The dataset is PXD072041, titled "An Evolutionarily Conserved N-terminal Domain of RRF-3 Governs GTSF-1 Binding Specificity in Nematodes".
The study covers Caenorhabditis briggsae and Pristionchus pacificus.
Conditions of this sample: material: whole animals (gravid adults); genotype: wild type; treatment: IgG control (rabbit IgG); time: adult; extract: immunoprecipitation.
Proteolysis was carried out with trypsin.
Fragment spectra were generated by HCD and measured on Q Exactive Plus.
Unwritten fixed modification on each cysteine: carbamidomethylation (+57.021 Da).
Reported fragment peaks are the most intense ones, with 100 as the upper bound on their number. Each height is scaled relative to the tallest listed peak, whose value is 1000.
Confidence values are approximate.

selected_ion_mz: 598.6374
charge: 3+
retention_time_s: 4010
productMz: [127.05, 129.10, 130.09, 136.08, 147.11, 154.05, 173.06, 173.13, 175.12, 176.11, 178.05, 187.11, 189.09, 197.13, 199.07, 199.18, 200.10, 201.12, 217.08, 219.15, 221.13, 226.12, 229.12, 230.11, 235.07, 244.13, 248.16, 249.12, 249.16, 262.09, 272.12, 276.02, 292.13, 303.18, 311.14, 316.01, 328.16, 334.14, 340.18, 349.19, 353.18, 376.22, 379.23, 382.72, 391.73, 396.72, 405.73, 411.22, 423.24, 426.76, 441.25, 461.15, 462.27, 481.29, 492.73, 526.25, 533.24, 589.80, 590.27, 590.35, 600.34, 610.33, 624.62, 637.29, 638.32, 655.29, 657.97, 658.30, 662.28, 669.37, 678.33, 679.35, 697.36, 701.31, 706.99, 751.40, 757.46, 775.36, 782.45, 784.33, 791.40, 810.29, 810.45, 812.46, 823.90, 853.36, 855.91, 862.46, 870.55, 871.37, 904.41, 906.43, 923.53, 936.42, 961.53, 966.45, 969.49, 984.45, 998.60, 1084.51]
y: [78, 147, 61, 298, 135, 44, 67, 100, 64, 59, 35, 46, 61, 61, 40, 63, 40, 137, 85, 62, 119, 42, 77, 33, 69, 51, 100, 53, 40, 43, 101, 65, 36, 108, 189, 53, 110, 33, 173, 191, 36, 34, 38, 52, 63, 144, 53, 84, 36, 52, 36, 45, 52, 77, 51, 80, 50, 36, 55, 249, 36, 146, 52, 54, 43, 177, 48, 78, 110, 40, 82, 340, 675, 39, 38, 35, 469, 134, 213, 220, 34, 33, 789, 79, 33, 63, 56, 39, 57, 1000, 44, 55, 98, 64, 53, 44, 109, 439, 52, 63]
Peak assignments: y1 +K 147.11, y2 +T 248.16, y3 +Y 411.22, y4 +D 526.25, y5 +E 655.29, y6 +E 784.33, y7 +S 871.37, y8 +I 984.45, y8^2 492.73, b5 481.29, b6 +E 610.33, b7 +S 697.36, b7^2 349.19, b8 +I 810.45, b8^2 405.73, b9 +I 923.53, b9^2 462.27, y1-H2O 129.10, y1-NH3 130.09, y7-H2O 853.36, y8-H2O 966.45, b7-H2O 679.35, b7-H2O^2 340.18, b8-H2O^2 396.72, a7 669.37, a8 782.45, internal-SI-CO 173.13, internal-ES-CO 189.09, internal-ES-H2O 199.07, internal-SI 201.12, internal-ES 217.08, internal-PAG 226.12, internal-VE 229.12, internal-SEED 461.15, Imm-Y 136.08
Best match: RPAGVESIISEEDYTK
Confidence: confident
Modifications: none | Chemical formula: C77H124N20O29 | Calculated mass: 1792.8843 Da | Cleavages seen: 11 of 15 | From protein: Ste24 endopeptidase (WBGene00094202, A0A2A6CET6) | Position in protein: 492-507 | Organism: Pristionchus pacificus | Neutral mass: 1792.890 Da | Residues whose order the peaks leave open: R1-V5